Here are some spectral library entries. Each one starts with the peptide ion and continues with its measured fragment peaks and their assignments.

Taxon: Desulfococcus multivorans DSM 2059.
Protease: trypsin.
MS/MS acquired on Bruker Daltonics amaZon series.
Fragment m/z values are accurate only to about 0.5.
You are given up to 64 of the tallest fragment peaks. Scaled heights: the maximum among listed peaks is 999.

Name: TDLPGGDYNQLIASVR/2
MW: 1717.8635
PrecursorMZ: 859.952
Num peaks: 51
361.19 80 y3
432.25 266 y4
545.38 25 y5
629.24 14
656.30 36 b7
658.20 14
686.87 25
695.38 999 y13(2+)
751.93 158 y14(2+)
787.25 14
819.45 19
838.03 12
842.98 20
843.50 25
844.79 12
846.02 24
850.95 122 parent-H2O(2+)
851.33 146
851.89 74
853.41 15
874.46 13
880.80 15
884.61 14
898.65 16
900.55 16
901.47 28
932.01 14
948.41 14
956.01 14
985.01 17
987.41 15
998.63 15
1017.42 12
1061.35 15
1063.63 30 y9
1064.66 27
1138.57 14
1174.66 17
1179.62 12
1197.61 14
1235.76 23 y11
1271.61 17
1272.41 12
1287.63 171 b12
1290.42 15
1358.61 43 b13
1359.67 26 b13 iso1
1389.86 20
1526.67 21 b15-H2O
1544.56 16
1545.89 16
Reliability: 99%